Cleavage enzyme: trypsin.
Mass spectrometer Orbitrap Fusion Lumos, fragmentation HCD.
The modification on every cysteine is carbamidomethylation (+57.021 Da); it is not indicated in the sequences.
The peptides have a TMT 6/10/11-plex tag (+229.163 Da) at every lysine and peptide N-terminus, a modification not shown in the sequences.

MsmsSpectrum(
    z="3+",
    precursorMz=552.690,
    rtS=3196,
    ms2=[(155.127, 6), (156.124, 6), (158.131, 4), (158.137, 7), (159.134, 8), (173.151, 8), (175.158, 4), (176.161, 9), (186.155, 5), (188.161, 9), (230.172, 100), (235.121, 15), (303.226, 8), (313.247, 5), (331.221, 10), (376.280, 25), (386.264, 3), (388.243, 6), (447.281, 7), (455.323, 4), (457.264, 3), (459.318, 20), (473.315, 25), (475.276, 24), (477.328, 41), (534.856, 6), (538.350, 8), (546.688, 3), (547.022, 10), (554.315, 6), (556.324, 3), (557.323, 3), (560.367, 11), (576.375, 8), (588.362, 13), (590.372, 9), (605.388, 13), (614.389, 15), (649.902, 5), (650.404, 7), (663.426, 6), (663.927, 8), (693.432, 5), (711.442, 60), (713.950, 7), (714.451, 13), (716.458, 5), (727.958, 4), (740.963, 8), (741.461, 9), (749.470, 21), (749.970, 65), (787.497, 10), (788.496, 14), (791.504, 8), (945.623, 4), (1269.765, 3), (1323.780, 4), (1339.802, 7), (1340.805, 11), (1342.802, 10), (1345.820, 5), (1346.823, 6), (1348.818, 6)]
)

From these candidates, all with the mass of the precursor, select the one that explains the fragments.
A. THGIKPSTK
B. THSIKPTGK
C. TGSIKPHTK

Answer C: TGSIKPHTK. The matched b and y ions number 5 for A, 3 for B and 13 for C.

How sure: 0.99
Fragment matches: {"y1+": 376.280, "y2+": 477.328, "y3+": 614.389, "y4+": 711.442, "y5++": 534.856, "y8++": 663.426, "b1+": 331.221, "b2+": 388.243, "b3+": 475.276, "b4+": 588.362, "b5+": 945.623, "b5++": 473.315, "b7++": 590.372, "y2-H2O+": 459.318, "y4-H2O+": 693.432, "b3-H2O+": 457.264, "a1+": 303.226, "a3+": 447.281, "a4+": 560.367, "precursor-H2O+++": 546.688, "whole tag": 230.172, "y8++ M+1": 663.927}